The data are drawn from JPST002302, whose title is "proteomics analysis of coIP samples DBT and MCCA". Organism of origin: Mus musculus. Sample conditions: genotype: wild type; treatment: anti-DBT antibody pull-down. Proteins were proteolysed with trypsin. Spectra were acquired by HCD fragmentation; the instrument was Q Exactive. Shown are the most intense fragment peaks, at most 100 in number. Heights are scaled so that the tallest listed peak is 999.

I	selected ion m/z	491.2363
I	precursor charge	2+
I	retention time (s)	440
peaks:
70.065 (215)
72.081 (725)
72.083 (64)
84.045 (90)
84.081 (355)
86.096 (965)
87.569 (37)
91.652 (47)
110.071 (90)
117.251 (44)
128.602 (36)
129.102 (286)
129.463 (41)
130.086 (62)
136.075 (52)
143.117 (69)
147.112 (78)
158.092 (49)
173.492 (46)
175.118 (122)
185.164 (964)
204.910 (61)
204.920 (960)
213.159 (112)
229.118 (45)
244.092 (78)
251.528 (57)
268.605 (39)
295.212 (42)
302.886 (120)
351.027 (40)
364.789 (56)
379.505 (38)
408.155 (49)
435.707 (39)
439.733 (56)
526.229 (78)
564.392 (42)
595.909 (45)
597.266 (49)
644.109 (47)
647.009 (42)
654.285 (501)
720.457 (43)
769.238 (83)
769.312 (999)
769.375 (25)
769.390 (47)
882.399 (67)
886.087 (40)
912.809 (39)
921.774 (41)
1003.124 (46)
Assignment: VIDGATM[Dioxidation]SR - 85%; else anything else - 15%
PTMs: dioxidation on M7 | Formula: C38H68N12O16S | Monoisotopic mass: 980.4597 Da | Mass error: -1.7 ppm | Explained intensity: 57% | Backbone bonds with an ion: 6 of 8 | From protein: Lipoamide acyltransferase component of branched-chain alpha-keto acid dehydrogenase complex, mitochondrial (Dbt, P53395) | Location: 454-462 | Order taken from the database: T6-S8
Fragment matches: y(7) at 769.312; imm. L/I at 86.096; a(2) at 185.164; imm. V at 72.081; y(6) at 654.285; y(1) at 175.118; b(2) at 213.159; int DGA at 244.092; y(4) at 526.229; y(8) at 882.399; y(5) at 597.266; y(3)-17 at 408.155; y(1)-17 at 158.092; int ID at 229.118